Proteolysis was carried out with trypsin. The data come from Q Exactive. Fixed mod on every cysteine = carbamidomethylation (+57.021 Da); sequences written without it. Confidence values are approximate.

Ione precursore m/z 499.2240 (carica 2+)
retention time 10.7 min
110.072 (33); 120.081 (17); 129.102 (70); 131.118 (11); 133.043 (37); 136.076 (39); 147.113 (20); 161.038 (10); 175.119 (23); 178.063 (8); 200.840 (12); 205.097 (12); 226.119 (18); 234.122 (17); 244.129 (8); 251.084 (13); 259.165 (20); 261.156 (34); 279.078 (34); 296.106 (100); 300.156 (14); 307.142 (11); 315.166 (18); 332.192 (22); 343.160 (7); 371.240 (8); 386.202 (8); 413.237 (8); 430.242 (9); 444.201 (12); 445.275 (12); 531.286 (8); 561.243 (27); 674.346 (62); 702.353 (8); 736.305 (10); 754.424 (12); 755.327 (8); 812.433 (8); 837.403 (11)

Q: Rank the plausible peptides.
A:
#1 CYGGDIANK: very strong

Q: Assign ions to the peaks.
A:
129.102: y(1)-H2O
133.043: a(1)
136.076: immonium Y
147.113: y(1)
244.129: y(2)-NH3
261.156: y(2)
296.106: a(2)
300.156: int(DIA)
315.166: y(3)-NH3
332.192: y(3)
343.160: int(GGDI)
445.275: y(4)
674.346: y(7)
837.403: y(8)